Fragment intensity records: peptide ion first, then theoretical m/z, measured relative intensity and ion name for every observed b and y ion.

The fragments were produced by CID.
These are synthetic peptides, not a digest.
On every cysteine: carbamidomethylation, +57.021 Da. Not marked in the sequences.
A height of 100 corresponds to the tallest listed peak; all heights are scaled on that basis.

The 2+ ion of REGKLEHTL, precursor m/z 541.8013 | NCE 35
233.150 7 y2
286.151 2 b2
343.172 1 b3
357.201 1 b6++
370.208 10 y3
425.730 100 b7++
463.751 11 y8++
471.267 6 b4
476.254 95 b8++
499.251 3 y4
584.352 7 b5
612.335 2 y5
713.394 24 b6
797.452 2 y7
850.453 14 b7
926.494 1 y8

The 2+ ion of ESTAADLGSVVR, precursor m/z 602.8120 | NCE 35
175.119 7 y1
217.082 1 b2
274.187 18 y2
318.130 2 b3
373.256 14 y3
389.167 5 b4
444.251 2 y9++
460.204 42 b5
494.775 16 y10++
517.309 100 y5
538.291 2 y11++
575.231 7 b6
630.393 38 y6
688.315 13 b7
745.336 87 b8
816.457 51 y8
832.368 4 b9
887.495 14 y9
931.437 3 b10
988.542 8 y10
1030.505 4 b11

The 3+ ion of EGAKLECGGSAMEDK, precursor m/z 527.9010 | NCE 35
262.140 33 y2
297.134 17 y5++
340.650 33 y6++
369.160 50 y7++
386.203 50 b4
391.182 33 y3
397.671 33 y8++
477.686 100 y9++
495.221 33 b10++
522.223 83 y4
593.260 83 y5
598.750 17 y11++
662.797 50 y12++
680.292 50 y6
737.313 33 y7
794.335 50 y8

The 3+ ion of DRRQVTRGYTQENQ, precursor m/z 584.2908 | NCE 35
214.622 2 b3++
261.119 4 y2
456.760 7 b7++
498.231 100 y8++
518.221 4 y4
548.755 4 y9++
566.802 13 b9++
617.326 7 b10++
681.355 9 b11++
740.369 4 y12++
745.877 22 b12++
782.332 2 y6
802.898 36 b13++

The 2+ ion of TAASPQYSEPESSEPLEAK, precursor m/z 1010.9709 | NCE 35
556.273 2 b6
557.329 19 y5
686.372 3 y6
719.336 5 b7
773.404 4 y7
806.368 3 b8
845.894 100 y15++
860.436 7 y8
889.410 32 y16++
924.929 10 y17++
935.411 19 b9
1086.531 71 y10
1161.506 3 b11
1215.574 15 y11
1248.538 2 b12
1302.606 28 y12
1335.570 2 b13
1464.613 13 b14
1465.669 18 y13
1593.728 1 y14
1674.749 2 b16
1690.781 11 y15
1803.792 4 b17
1874.829 2 b18

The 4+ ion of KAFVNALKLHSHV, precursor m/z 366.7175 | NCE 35
278.505 4 y7+++
280.663 6 b5++
296.664 6 y5++
302.184 18 y8+++
316.182 2 b6++
329.211 10 b9+++
340.198 29 y9+++
342.177 8 y3
347.208 20 b3
360.711 4 y6++
417.253 75 y7++
422.244 14 y11+++
446.276 67 b4
449.595 27 b12+++
452.772 100 y8++
479.236 6 y4
509.793 37 y9++
559.327 12 y10++
560.319 10 b5
592.320 4 y5

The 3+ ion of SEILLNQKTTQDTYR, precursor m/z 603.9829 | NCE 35
217.082 14 b2
330.166 18 b3
341.661 1 y5++
392.185 2 y6++
439.230 4 y3
443.250 14 b4
506.757 5 y8++
514.293 4 b9++
554.257 10 y4
556.334 26 b5
564.817 4 b10++
570.786 7 y9++
627.807 33 y10++
628.846 24 b11++
670.377 2 b6
682.315 12 y5
684.349 69 y11++
686.359 3 b12++
740.891 78 y12++
783.363 7 y6
797.433 100 y13++
798.436 14 b7
884.411 4 y7
926.531 1 b8
1027.578 1 b9

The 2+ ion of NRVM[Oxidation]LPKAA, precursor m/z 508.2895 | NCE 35
161.092 2 y2
271.151 3 b2
315.673 3 b5++
364.200 8 b6++
370.220 2 b3
386.240 14 y4
428.247 14 b7++
463.766 78 b8++
499.324 100 y5
517.255 8 b4
630.339 53 b5
727.392 3 b6
745.428 2 y7
855.487 10 b7

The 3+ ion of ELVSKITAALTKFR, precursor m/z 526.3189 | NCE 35
175.119 3 y1
225.645 8 y3++
243.134 11 b2
276.169 16 y4++
322.187 30 y2
332.711 18 y5++
342.202 3 b3
368.229 21 y6++
403.748 21 y7++
429.234 5 b4
450.282 41 y3
454.272 30 y8++
510.814 62 y9++
551.330 100 y4
574.861 25 y10++
618.377 97 y11++
664.414 38 y5
667.911 89 y12++
670.413 2 b6
701.919 3 b13++
724.453 3 y13++
735.451 23 y6
806.488 11 y7
907.536 7 y8
913.535 5 b9
1020.620 3 y9

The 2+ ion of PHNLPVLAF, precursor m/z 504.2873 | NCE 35
166.086 15 y1
235.119 1 b2
237.123 16 y2
350.207 5 y3
386.229 31 b7++
421.748 100 b8++
462.246 13 b4
546.329 13 y5
658.367 12 b6
659.413 5 y6
771.451 30 b7
842.488 26 b8

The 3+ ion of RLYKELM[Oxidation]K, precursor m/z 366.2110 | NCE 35
135.600 10 b2++
147.113 19 y1
270.192 24 b2
281.179 10 b4++
294.148 14 y2
332.689 10 y5++
402.242 19 b6++
407.232 48 y3
433.256 100 b3
475.760 14 b7++
536.275 57 y4
561.351 48 b4

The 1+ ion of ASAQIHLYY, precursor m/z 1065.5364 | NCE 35
471.256 2 b5
595.287 17 y4
608.315 36 b6
708.372 4 y5
721.399 99 b7
836.430 1 y6
884.462 100 b8
907.467 3 y7